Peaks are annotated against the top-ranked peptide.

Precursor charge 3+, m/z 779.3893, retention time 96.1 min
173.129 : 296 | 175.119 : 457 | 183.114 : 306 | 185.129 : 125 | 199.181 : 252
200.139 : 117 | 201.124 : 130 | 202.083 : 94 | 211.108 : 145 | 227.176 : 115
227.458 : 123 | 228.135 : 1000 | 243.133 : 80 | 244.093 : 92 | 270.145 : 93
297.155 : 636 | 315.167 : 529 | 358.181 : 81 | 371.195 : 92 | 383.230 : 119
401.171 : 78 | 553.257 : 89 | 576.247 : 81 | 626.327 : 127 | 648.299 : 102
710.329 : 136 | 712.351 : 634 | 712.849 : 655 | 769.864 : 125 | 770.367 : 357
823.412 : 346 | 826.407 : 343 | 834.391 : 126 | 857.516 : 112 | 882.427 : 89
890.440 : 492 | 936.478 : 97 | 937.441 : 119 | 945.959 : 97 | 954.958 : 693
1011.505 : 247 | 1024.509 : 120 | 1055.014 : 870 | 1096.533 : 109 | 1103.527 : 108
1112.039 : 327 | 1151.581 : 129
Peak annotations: y1 +R = 175.119, y4 +C(cam)AF = 553.257, y8 = 1024.509, y10^2 +RA = 626.327, y12^2 +GD = 712.351, y13^2 +D = 769.864, y14^2 +L = 826.407, y15^2 +Q = 890.440, y16^2 +E = 954.958, y17^2 +I = 1011.505, y18^2 +S = 1055.014, y19^2 +N = 1112.039, b2 +IN = 228.135, b3 +S = 315.167, y16-H2O^2 = 945.959, y19-NH3^2 = 1103.527, b2-NH3 = 211.108, b3-H2O = 297.155, a2 = 200.139, SI-CO internal = 173.129, SI-H2O internal = 183.114, SI internal = 201.124, NS internal = 202.083, IE internal = 243.133, IEQ internal = 371.195, LDGD internal = 401.171, y12^2+i = 712.849
Shortlist: {"INSIEQLDGDRAPNFLC(cam)AFR": 0.99}
Precursor error: +3.5 ppm
Intensity explained: 76%
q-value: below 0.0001
Protein: PD-(D/E)XK motif protein (Pden_2089, A1B3T7)
Residues: 209-228

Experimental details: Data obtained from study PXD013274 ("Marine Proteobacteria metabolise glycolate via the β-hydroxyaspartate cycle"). The sample comes from Paracoccus denitrificans PD1222. Sample conditions: strain: PD1222; material: cells; time: mid-exponential phase; extract: SDS lysate, tryptic peptides (SP3). Protease: trypsin. The data come from Q Exactive.